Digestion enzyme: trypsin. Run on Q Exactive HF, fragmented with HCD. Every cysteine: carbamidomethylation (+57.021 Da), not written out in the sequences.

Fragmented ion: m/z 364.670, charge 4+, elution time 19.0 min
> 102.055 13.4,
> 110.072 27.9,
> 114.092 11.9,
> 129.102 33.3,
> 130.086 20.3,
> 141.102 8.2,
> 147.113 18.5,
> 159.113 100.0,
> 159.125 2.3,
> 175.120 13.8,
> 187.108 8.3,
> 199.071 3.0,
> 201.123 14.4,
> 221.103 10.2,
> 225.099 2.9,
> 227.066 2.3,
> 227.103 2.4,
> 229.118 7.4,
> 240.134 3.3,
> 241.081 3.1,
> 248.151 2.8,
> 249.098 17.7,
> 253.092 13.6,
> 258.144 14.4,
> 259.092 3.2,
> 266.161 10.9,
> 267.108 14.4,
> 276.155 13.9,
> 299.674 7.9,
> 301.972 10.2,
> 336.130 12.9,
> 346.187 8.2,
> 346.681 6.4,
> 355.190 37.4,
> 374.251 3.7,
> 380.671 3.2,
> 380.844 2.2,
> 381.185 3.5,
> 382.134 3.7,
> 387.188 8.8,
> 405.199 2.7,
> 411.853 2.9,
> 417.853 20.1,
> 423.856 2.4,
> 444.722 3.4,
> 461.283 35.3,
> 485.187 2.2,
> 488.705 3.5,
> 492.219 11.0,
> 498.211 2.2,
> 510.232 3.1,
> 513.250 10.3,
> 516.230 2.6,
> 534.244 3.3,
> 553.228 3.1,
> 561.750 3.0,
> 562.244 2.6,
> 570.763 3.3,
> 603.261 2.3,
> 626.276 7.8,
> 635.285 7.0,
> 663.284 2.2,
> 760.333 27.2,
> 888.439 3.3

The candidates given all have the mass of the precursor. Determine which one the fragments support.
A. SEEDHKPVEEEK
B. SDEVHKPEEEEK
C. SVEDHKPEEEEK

It's C: SVEDHKPEEEEK. How many b and y ions does each candidate match? 4 for A, 10 for B and 15 for C.

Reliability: very strong, 99%
Annotated peaks: [(102.055, "immonium E"), (110.072, "immonium H"), (129.102, "y1-H2O"), (130.086, "y1-NH3"), (147.113, "y1"), (159.113, "a2"), (187.108, "b2"), (201.123, "internal VE-CO"), (225.099, "internal DH-CO"), (227.103, "internal PE"), (229.118, "internal VE"), (241.081, "internal EE-H2O"), (253.092, "internal DH"), (258.144, "y2-H2O"), (259.092, "internal EE"), (266.161, "internal HK"), (276.155, "y2"), (380.671, "y6++"), (380.844, "y9+++"), (382.134, "internal EDH"), (387.188, "y3-H2O"), (405.199, "y3"), (423.856, "y10+++"), (444.722, "y7++"), (485.187, "internal PEEE"), (510.232, "internal EDHK"), (513.250, "y8++"), (516.230, "y4-H2O"), (534.244, "y4"), (561.750, "y9-H2O++"), (562.244, "y9-NH3++"), (570.763, "y9++"), (626.276, "y10-H2O++"), (635.285, "y10++"), (663.284, "y5"), (760.333, "y6"), (888.439, "y7")]